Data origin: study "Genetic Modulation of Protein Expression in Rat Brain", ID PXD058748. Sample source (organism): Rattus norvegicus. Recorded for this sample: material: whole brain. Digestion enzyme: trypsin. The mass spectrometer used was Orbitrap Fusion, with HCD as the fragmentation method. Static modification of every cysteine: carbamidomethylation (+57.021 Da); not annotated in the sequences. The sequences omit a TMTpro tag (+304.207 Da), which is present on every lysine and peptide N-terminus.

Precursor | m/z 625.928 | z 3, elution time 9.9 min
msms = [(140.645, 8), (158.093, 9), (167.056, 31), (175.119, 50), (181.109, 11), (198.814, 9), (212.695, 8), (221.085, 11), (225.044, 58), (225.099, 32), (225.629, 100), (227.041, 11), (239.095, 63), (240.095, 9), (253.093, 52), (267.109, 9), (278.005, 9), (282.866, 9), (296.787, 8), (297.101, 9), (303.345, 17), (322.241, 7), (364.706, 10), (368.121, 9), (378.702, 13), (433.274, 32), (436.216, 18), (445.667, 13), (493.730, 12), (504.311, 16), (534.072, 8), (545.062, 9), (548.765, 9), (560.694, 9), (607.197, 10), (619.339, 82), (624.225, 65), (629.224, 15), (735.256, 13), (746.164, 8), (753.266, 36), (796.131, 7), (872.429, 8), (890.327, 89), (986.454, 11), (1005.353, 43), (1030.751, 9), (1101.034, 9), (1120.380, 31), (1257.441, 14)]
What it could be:
#1 QADHDDHECCER - 0.99
Molecular formula: C66[13C]7H111N23[15N]2O29S2; Observed mass: 1874.762 Da; Order not fixed by the main ion series: C9-E11
Peaks accounted for: 158.093 y1-NH3; 175.119 y1; 225.099 int DH-CO; 253.093 int DH; 267.109 int HE; 368.121 int DHD; 378.702 b4^2; 433.274 b1; 436.216 b5^2; 445.667 y6^2; 493.730 b6^2; 504.311 b2; 560.694 y8^2; 607.197 y4-NH3; 619.339 b3; 624.225 y4; 629.224 y9^2; 735.256 y5-H2O; 753.266 y5; 890.327 y6; 986.454 b6; 1005.353 y7; 1120.380 y8; 1257.441 y9